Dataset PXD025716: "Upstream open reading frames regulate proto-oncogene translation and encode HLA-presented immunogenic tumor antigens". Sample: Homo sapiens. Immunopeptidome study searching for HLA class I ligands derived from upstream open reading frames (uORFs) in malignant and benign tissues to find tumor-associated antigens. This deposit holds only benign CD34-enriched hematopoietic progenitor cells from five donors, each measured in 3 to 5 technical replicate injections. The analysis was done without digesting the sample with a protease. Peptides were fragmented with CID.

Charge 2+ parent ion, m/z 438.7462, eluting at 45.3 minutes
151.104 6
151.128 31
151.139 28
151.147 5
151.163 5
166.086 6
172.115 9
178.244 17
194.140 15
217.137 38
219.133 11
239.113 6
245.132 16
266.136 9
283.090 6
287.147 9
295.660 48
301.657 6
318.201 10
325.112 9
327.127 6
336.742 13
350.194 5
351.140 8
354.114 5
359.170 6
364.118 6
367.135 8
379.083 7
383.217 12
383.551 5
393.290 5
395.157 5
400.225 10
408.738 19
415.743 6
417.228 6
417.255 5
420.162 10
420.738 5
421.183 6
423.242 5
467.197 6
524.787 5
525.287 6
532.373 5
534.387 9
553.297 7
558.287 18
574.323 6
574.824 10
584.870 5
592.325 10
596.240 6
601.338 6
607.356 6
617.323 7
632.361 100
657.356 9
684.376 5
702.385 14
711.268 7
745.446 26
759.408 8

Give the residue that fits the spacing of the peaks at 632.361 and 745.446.
Gap 113.085: leucine or isoleucine (L/I), residue mass 113.084.

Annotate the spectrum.
y6+ (632.361), y7+ (745.446), b2+ (245.132), b5+ (601.338), b6+ (702.385), b7+ (759.408), b6-H2O+ (684.376), a2+ (217.137)

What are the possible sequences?
- MLDKLTGV (high, 99%)

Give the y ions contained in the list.
y6 and y7.

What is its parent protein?
Small ribosomal subunit protein eS4, X isoform (RPS4X, P62701), residues 19 to 26; it is shared, with other genes numbering 2.

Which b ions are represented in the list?
b2, b5, b6 and b7.

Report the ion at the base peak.
m/z 632.361 is y6+: the last 6 residues (DKLTGV), charge 1+.